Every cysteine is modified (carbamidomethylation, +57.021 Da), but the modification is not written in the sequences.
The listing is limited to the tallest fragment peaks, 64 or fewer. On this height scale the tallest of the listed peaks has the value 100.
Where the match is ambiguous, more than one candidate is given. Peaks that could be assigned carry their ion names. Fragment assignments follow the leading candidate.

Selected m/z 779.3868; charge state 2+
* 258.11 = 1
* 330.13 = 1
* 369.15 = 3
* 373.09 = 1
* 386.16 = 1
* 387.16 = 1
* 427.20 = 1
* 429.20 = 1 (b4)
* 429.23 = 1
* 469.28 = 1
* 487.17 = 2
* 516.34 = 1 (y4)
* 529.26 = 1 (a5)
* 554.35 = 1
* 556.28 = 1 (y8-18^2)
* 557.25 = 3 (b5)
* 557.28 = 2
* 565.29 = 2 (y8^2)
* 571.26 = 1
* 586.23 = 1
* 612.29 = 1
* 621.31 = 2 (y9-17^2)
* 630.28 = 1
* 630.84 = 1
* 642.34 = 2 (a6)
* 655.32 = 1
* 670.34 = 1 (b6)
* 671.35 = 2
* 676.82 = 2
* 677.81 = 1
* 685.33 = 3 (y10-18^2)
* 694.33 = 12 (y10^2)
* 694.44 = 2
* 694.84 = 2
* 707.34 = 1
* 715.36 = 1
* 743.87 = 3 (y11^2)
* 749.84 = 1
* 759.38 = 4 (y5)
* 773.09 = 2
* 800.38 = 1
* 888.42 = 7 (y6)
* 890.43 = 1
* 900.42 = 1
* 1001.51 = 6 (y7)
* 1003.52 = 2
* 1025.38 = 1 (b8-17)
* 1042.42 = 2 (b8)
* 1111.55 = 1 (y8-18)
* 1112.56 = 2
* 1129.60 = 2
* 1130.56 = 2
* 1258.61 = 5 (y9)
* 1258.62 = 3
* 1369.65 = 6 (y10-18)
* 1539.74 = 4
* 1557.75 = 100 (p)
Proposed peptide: AVEEQIEY(+79.97)LQKK, high, 99%
Chemical formula: C66H109N16O25P
Theoretical neutral mass: 1556.7487 Da
Backbone bonds with an ion: 8 of 11
Measured neutral mass: 1556.759 Da
Stretches of unproven order: L9-K12

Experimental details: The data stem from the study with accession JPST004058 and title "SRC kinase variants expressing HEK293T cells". Source organism: Homo sapiens. Sample conditions: strain: HEK293T; material: cell lysate; extract: TiO2 phosphopeptide enrichment. The protease here was trypsin.